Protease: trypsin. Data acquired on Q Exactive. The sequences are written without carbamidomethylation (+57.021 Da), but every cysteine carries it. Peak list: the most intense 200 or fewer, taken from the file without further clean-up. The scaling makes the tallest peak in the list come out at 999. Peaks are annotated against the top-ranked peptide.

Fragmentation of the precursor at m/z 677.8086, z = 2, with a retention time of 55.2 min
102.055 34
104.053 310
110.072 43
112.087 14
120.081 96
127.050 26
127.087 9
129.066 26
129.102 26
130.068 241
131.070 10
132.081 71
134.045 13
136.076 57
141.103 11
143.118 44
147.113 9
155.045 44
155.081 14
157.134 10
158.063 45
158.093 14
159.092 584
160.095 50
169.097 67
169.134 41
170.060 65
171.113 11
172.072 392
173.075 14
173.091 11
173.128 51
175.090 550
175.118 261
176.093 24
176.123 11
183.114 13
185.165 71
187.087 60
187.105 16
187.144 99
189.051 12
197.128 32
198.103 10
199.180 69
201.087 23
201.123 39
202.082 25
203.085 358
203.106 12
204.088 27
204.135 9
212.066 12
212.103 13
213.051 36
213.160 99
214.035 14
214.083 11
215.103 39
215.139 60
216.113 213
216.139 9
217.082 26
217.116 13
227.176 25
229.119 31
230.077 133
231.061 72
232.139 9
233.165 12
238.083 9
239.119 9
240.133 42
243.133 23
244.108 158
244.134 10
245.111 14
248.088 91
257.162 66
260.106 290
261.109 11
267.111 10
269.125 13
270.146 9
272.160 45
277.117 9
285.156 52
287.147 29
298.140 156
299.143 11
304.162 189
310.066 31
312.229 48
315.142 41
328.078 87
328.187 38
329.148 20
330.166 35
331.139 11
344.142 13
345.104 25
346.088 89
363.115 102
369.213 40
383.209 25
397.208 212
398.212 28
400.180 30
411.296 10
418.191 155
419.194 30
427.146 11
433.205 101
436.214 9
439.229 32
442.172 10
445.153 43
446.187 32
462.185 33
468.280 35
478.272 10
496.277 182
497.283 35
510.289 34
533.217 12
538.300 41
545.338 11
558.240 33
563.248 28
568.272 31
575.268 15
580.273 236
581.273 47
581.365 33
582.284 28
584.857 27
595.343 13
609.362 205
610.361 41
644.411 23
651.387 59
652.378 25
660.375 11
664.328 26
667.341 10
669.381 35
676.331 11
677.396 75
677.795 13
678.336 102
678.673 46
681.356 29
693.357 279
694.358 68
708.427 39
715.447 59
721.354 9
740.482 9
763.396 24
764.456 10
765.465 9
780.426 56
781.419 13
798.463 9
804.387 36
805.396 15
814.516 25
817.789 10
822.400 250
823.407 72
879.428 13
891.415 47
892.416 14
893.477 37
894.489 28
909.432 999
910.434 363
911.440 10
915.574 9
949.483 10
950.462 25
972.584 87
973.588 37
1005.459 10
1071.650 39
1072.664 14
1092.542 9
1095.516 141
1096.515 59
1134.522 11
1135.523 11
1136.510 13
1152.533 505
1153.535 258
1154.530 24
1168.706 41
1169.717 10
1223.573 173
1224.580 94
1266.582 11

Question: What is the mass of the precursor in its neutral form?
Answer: Using (m/z − 1.00728) × 2, the mass is 1353.603 Da.

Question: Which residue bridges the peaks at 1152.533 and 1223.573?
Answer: Delta = 71.040; match: alanine (A) (residue mass 71.037).

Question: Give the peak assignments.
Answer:
| m/z | ion |
|---|---|
| 175.118 | y1 +R |
| 304.162 | y2 +E |
| 433.205 | y3 +E |
| 580.273 | y4 +F |
| 693.357 | y5 +L |
| 822.400 | y6 +E |
| 909.432 | y7 +S |
| 1095.516 | y8 +W |
| 1152.533 | y9 +G |
| 1223.573 | y10 +A |
| 203.085 | b2 +MA |
| 260.106 | b3 +G |
| 446.187 | b4 +W |
| 533.217 | b5 +S |
| 158.093 | y1-17 |
| 563.248 | y4-17 |
| 804.387 | y6-18 |
| 891.415 | y7-18 |
| 1134.522 | y9-18 |
| 175.090 | a2 |
| 418.191 | a4 |
| 129.066 | int(AG) |
| 215.139 | int(EL-28) |
| 216.113 | int(GW-28) |
| 217.082 | int(SE) |
| 243.133 | int(EL) |
| 244.108 | int(GW) |
| 277.117 | int(FE) |
| 330.166 | int(SEL) |
| 331.139 | int(GWS) |
| 102.055 | imm. E |
| 104.053 | imm. M |
| 112.087 | imm. R-17 |
| 120.081 | imm. F |
| 159.092 | imm. W |
| 160.095 | imm. W M+1 |
| 176.093 | a2 M+1 |
| 176.123 | y1 M+1 |
| 204.088 | b2 M+1 |
| 217.116 | int(GW-28) M+1 |
| 245.111 | int(GW) M+1 |
| 261.109 | b3 M+1 |
| 419.194 | a4 M+1 |
| 581.273 | y4 M+1 |
| 694.358 | y5 M+1 |
| 805.396 | y6-18 M+1 |
| 823.407 | y6 M+1 |
| 892.416 | y7-18 M+1 |
| 910.434 | y7 M+1 |
| 911.440 | y7 M+2 |
| 1096.515 | y8 M+1 |
| 1135.523 | y9-18 M+1 |
| 1153.535 | y9 M+1 |
| 1154.530 | y9 M+2 |
| 1224.580 | y10 M+1 |

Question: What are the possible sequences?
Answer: MAGWSELFEER
P(correct): 99%
Apparently also in the isolation window: GNIPAEVVLVDND, 2+, precursor 677.85. Ions: y1 134.045, b2 172.072, y2 248.088, b3 285.156, y3 363.115, y4 462.185, y5 575.268, b7 681.356, b8 780.426